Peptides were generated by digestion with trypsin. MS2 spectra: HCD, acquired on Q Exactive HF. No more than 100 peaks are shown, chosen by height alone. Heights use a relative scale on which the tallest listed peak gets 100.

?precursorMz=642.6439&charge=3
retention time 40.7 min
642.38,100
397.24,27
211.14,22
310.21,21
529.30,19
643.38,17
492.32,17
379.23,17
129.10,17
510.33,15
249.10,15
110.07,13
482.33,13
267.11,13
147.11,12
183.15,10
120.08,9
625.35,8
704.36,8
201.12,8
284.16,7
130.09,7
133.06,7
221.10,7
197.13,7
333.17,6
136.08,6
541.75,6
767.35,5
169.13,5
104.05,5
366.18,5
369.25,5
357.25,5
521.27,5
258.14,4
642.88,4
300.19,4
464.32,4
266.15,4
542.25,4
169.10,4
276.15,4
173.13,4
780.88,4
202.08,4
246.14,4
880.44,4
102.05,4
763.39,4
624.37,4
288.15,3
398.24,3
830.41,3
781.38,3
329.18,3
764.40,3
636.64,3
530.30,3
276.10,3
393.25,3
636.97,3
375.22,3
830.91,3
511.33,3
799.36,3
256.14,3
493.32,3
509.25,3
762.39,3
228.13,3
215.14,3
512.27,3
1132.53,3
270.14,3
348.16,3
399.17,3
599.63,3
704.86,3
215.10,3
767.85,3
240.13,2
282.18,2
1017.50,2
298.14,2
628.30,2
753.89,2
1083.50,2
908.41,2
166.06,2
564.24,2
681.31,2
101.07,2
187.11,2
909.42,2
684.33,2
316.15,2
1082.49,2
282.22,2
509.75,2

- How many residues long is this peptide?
  16 residues in total.

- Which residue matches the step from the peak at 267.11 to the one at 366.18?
  Difference 99.07, in line with valine (V) (residue mass 99.07).

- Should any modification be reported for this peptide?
  Yes, this peptide carries deamidation on N4.

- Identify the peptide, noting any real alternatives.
  EHVN[Deamidated]TVIDHLNYDVEK
Probability correct: 98%
Alternatives: nothing close

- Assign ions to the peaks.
  129.10: y1-H2O
249.10: b2-H2O
110.07: imm(H)
267.11: b2
147.11: y1
130.09: y1-NH3
136.08: imm(Y)
767.35: y6
366.18: b3
258.14: y2-H2O
276.15: y2
780.88: y13++
880.44: y7
102.05: a1
830.41: y14++
781.38: y13++ iso1
636.64: prec-H2O+++
636.97: prec-H2O+++ iso1
375.22: y3
830.91: y14++ iso1
509.25: y8++
1132.53: y9
348.16: b3-H2O
599.63: y15+++
1017.50: y8
298.14: int(VN[Deamidated]T-H2O)
628.30: b11-H2O++
564.24: b5-H2O
681.31: b6
316.15: int(VN[Deamidated]T)
509.75: y8++ iso1